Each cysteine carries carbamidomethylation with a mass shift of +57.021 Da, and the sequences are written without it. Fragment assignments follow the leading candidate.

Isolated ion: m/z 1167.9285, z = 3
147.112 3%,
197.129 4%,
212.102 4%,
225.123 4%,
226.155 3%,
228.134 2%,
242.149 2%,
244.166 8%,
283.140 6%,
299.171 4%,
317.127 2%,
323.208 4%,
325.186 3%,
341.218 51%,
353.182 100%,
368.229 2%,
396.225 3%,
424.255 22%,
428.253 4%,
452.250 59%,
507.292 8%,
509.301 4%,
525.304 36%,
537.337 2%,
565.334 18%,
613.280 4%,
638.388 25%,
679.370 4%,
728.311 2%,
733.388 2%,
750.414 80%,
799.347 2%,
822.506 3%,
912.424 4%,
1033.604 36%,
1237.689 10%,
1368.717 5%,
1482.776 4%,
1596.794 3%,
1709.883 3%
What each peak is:
| m/z | ion |
|---|---|
| 147.112 | y1 +K |
| 244.166 | y2 +P |
| 341.218 | y3 +P |
| 428.253 | y4 +S |
| 525.304 | y5 +P |
| 638.388 | y6 +L |
| 822.506 | y8 +AI |
| 1033.604 | y10 +PN |
| 1237.689 | y12 +GF |
| 1482.776 | y14 +NM |
| 225.123 | b2 +(-17.03)-QL |
| 353.182 | b3 +Q |
| 452.250 | b4 +V |
| 565.334 | b5 +I |
| 679.370 | b6 +N |
| 750.414 | b7 +A |
| 226.155 | y2-H2O |
| 323.208 | y3-H2O |
| 507.292 | y5-H2O |
| 733.388 | b7-NH3 |
| 197.129 | a2 |
| 325.186 | a3 |
| 424.255 | a4 |
| 537.337 | a5 |
| 212.102 | int. PN |
| 228.134 | int. QV |
| 242.149 | int. LQ |
| 283.140 | int. PNA |
| 299.171 | int. INA |
| 317.127 | int. NAM |
| 396.225 | int. PNAI |
| 613.280 | int. PDGTLE |
ID: (-17.03)-QLQVINAMIDPDGTLEALNNMGFPNAILPSPPK (0.99)
Modifications: cyclisation to pyroglutamate on the N-terminus
Formula: C156H249N39O48S2
Theoretical neutral mass: 3500.7684 Da
Matched intensity: 95%
Backbone bonds with an ion: 16 of 32
Observed mass: 3500.764 Da

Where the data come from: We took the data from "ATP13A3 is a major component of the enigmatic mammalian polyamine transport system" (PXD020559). The biological material was derived from Cricetulus griseus. Conditions of this sample: strain: CHO cells; material: cells; extract: membrane fraction. The digestion used trypsin. Run on Q Exactive HF. Processing: isotope clusters collapsed and converted to charge 1; other peaks left as measured.